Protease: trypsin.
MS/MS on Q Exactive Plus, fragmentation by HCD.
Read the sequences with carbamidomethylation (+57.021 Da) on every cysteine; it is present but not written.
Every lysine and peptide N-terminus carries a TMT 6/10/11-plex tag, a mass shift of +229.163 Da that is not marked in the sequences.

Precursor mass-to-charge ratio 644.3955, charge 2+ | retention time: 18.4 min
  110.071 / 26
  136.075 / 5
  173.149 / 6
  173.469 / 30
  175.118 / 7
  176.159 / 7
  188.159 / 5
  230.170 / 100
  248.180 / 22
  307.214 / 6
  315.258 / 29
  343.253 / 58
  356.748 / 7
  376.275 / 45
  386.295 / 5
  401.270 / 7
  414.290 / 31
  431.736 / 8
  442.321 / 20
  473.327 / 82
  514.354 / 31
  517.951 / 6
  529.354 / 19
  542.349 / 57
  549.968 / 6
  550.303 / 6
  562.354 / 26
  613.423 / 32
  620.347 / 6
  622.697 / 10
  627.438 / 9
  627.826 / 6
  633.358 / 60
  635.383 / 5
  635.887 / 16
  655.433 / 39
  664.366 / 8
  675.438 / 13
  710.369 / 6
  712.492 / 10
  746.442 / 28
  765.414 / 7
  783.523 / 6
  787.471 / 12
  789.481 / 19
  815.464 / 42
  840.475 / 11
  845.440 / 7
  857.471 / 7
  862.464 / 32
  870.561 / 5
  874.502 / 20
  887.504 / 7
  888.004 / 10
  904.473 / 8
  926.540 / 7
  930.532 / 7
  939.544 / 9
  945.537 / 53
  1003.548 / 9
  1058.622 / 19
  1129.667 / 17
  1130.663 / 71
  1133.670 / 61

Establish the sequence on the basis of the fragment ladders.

In neutral form, the 2+ precursor at m/z 644.3955 has a mass of 1286.776 Da.

The y ions, taken from the C-terminus, build up from water plus a proton (19.018):
y1 376.275: +357.257 = K(+229.16)
y2 473.327: +97.052 = P
y3 633.358: +160.031 = C(+57.02)
y4 746.442: +113.084 = L/I
y5 874.502: +128.060 = Q
y6 945.537: +71.035 = A
End of the y ladder to MH+: 342.25 = L/I with the terminal +229.16

In the b series, reading runs from the N-terminus and begins at a proton (1.007):
b1 343.253: +342.246 = L/I with the terminal +229.16
b2 414.290: +71.037 = A
b3 542.349: +128.059 = Q
b4 655.433: +113.084 = L/I
b5 815.464: +160.031 = C(+57.02)
Subtracting water and the last b ion from MH+: 454.31 = perhaps K(+229.16) + P (order unknown)

LAQICPK matches; calculated mass 1286.779 Da. The steps do not tell L from I, so the letters chosen there are not shown by the ladders.

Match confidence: firm
Peak identities: cleaved tag (230.170) | a1 (315.258) | b1 (343.253) | y1 (376.275) | a2 (386.295) | b2 (414.290) | y2 (473.327) | a3 (514.354) | b3 (542.349) | a4 (627.438) | y3 (633.358) | precursor-NH3^2 (635.887) | b4 (655.433) | y4 (746.442) | a5 (787.471) | b5 (815.464) | y5-NH3 (857.471) | y5 (874.502) | y6 (945.537)